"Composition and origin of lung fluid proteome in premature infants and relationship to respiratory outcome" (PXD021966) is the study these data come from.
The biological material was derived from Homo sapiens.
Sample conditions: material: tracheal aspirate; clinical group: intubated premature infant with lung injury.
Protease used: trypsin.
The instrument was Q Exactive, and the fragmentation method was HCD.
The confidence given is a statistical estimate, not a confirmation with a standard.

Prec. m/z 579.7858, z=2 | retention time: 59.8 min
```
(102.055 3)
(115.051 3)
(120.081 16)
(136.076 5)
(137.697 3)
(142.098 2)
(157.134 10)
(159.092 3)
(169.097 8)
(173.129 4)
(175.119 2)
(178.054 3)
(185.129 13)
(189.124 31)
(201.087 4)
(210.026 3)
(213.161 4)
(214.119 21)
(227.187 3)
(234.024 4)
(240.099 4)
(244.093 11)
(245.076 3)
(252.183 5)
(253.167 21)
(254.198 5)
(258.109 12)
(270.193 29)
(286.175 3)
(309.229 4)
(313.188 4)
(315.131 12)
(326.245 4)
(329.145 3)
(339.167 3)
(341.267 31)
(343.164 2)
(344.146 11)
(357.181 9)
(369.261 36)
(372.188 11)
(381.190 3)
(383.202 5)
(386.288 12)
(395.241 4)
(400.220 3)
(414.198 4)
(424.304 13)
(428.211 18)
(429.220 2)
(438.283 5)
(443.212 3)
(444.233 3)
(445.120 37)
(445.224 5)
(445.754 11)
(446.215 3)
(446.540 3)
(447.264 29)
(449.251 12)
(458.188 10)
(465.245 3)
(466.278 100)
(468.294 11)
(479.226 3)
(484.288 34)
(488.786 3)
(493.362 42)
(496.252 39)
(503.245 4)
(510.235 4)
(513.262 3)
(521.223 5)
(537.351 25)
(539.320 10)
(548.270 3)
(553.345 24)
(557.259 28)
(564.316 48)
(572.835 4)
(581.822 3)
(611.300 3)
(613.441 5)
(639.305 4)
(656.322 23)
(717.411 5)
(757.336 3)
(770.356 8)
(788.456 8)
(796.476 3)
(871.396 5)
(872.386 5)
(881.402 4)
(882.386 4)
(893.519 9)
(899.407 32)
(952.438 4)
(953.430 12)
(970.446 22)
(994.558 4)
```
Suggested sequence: VNVDEVGGEALG
Match probability: 0.99
Mods: none
Calculated monoisotopic mass: 1157.5564 Da
Matched intensity: 20%
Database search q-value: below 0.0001
From protein: Hemoglobin subunit beta (HBB, P68871)
Protein positions: 19-30
Observed mass: 1157.557 Da
Peptide ends: one end was not made by the enzyme
Ions assigned:
189.124  y2
503.245  y6
214.119  b2
313.188  b3
428.211  b4
557.259  b5
656.322  b6
770.356  b8
899.407  b9
970.446  b10
639.305  b6-NH3
881.402  b9-H2O
882.386  b9-NH3
952.438  b10-H2O
953.430  b10-NH3
400.220  a4
102.055  immonium E